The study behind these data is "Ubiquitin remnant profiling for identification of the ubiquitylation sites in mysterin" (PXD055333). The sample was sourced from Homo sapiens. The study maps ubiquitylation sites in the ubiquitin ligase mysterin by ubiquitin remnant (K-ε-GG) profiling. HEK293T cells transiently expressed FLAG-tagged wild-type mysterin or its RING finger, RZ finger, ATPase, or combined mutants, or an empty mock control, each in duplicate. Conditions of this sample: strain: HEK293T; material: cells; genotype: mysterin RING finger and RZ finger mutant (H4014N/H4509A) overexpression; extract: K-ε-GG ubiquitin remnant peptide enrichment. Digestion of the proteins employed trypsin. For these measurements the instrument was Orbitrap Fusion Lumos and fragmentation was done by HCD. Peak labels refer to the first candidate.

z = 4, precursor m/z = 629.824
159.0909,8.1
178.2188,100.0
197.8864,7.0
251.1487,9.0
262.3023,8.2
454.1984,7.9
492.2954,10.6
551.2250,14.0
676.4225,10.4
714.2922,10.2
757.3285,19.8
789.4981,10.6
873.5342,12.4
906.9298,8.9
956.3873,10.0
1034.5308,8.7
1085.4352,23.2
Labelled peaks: y4 = 551.2250, y5 +Y = 714.2922, y7 +QN = 956.3873, y8 +E = 1085.4352, y10++ +WK[+114.0429] = 757.3285, b2 +LH = 251.1487, b4 +QL = 492.2954, b6 +LA = 676.4225, b7 +L = 789.4981, b8-NH3 = 873.5342, W immonium = 159.0909
Sequence: LHQLLALTLWK[+114.0429]EQNYC[+57.0215]ESR
Confidence: confident, 99%
Mods: a diglycine remnant of ubiquitin on K11 and carbamidomethylation on C16
Cleavages seen: 9 of 18
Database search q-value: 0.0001
Measured neutral mass: 2515.267 Da